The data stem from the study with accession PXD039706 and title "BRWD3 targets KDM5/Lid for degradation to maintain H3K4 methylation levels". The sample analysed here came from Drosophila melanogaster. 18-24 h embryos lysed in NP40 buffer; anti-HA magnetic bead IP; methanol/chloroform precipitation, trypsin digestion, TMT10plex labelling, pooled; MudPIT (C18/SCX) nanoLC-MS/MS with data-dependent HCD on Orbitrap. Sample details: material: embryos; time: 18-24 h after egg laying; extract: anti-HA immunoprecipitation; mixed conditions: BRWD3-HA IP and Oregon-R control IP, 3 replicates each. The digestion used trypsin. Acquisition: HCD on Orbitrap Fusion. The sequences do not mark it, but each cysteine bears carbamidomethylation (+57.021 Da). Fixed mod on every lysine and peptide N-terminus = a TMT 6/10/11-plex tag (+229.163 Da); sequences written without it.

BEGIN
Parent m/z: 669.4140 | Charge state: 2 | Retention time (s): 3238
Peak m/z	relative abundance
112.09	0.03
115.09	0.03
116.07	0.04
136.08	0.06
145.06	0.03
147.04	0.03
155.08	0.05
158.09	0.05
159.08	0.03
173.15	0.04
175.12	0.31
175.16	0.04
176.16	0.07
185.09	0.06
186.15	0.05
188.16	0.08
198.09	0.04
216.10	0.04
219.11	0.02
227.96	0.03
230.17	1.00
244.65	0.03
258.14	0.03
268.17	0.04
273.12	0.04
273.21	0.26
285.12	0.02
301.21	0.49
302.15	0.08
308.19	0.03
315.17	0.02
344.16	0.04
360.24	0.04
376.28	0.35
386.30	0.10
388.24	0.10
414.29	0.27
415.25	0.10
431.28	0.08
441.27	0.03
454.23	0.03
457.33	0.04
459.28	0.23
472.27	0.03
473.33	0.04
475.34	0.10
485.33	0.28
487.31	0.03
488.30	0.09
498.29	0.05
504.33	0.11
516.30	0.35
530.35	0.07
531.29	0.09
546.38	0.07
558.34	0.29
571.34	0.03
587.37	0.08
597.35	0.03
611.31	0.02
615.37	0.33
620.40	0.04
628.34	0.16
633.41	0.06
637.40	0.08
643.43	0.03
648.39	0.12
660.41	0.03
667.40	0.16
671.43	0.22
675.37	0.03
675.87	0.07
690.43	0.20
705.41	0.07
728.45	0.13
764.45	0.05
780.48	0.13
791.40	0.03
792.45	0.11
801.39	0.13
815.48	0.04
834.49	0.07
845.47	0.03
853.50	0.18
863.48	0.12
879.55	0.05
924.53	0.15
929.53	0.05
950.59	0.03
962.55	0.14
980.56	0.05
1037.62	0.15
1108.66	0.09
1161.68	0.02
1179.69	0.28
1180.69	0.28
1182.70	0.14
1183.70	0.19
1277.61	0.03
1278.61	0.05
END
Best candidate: ASAVLYQK [high]
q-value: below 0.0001
Neutral mass: 1336.813 Da
Fragment ions:
mz,ion
136.08,immonium Y
230.17,whole tag
258.14,internal-SAV
273.21,a1
301.21,b1
360.24,a2
376.28,y1
388.24,b2
431.28,a3
441.27,b3-H2O
459.28,b3
487.31,y2-NH3
504.33,y2
530.35,a4
558.34,b4
643.43,a5
660.41,p-H2O^2
667.40,y3
671.43,b5
780.48,y4
834.49,b6
879.55,y5
950.59,y6
962.55,b7
1037.62,y7